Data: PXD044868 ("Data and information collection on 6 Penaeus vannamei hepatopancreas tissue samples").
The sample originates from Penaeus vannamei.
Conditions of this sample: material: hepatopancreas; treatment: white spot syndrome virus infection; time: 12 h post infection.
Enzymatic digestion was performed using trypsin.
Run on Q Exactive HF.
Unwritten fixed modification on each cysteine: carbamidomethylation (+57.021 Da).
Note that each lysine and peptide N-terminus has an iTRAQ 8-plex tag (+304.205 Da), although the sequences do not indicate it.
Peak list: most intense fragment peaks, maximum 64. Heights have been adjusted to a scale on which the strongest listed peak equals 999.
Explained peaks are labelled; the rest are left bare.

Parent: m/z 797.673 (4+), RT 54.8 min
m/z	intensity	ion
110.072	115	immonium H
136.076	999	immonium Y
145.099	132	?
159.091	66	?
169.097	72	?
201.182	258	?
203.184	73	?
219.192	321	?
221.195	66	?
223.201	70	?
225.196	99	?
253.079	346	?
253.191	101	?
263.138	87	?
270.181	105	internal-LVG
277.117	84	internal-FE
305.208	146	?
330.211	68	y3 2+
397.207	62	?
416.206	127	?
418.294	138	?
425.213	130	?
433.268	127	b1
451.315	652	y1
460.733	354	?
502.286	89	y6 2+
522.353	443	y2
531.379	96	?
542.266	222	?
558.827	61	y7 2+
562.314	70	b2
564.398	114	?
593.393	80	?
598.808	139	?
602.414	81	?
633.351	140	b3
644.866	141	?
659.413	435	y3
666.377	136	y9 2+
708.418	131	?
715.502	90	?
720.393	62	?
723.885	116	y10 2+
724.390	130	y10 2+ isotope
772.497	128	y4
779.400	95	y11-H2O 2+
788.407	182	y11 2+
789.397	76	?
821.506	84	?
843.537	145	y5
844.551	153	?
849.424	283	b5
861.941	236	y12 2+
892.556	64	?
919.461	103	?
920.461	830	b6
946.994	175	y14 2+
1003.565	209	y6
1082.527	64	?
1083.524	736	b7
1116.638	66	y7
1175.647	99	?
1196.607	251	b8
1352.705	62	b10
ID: QEASEAYLVGLFEDTNLCAIHAK, high, 99%
PTMs: only the fixed ones
Formula: C127[13C]14H223N35[15N]2O44S
Calculated monoisotopic mass: 3186.6481 Da
Neutral mass: 3186.663 Da
Residues whose order the peaks leave open: S4-E5, T15-N16